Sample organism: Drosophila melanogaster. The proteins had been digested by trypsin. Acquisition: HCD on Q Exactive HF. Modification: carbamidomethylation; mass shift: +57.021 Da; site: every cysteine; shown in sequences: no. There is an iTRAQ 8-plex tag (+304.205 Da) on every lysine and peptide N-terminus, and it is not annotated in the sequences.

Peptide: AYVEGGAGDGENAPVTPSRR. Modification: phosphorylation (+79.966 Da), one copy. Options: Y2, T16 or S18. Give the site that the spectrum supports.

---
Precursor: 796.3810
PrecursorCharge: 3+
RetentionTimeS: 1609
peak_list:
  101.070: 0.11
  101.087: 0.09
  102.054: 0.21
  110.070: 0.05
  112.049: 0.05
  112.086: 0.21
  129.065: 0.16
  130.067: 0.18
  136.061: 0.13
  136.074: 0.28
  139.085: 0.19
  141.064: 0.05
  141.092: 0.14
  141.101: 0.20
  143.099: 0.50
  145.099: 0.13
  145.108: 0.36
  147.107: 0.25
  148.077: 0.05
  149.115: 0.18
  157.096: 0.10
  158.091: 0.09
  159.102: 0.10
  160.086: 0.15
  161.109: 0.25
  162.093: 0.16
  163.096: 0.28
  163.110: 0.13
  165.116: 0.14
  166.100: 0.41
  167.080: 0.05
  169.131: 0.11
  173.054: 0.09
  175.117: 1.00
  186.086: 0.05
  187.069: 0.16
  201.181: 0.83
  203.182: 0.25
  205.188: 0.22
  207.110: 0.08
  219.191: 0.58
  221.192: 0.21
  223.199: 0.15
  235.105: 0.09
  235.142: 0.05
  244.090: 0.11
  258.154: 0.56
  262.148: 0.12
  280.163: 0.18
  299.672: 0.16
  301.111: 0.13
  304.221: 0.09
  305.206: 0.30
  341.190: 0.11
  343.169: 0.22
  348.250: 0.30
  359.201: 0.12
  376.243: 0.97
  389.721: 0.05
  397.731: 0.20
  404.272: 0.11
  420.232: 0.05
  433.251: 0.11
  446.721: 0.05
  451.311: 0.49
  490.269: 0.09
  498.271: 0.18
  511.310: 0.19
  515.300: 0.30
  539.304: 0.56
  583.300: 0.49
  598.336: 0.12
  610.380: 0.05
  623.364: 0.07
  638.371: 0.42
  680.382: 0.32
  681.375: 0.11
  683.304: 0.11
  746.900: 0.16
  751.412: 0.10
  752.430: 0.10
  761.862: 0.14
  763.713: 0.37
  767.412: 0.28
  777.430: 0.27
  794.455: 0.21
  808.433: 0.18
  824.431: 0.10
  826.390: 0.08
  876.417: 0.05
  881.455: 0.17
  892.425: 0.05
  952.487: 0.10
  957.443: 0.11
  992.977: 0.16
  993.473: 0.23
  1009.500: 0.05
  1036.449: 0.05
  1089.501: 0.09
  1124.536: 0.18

T16 fits y4++ at 258.154 and y4 at 515.300; the alternative, S18, fails to. Fits T16, not Y2: b2 at 539.304, b3 at 638.371 and b4 at 767.412. The location is T16: AYVEGGAGDGENAPVT(+79.97)PSRR.

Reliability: firm, 99%
Assigned peaks: 102.054: imm(E), 112.086: imm(R-NH3), 136.074: imm(Y), 158.091: y1-NH3, 175.117: y1, 186.086: int(GGA), 244.090: int(EGG), 258.154: y4++, 299.672: y5-H3PO4++, 301.111: int(GEN), 305.206: intact tag, 341.190: int(PSR), 348.250: a1, 376.243: b1, 397.731: y7-H3PO4++, 433.251: y8-H3PO4++, 446.721: y7++, 490.269: y9-H3PO4++, 498.271: y4-NH3, 511.310: a2, 515.300: y4, 539.304: b2, 583.300: y11-H3PO4++, 598.336: y5-H3PO4, 610.380: a3, 638.371: b3, 761.862: y16-H3PO4++, 763.713: precursor-H3PO4+++, 767.412: b4, 794.455: y7-H3PO4, 824.431: b5, 826.390: y17-H3PO4++, 881.455: b6, 892.425: y7, 952.487: b7, 957.443: y19-H3PO4++, 1009.500: b8, 1124.536: b9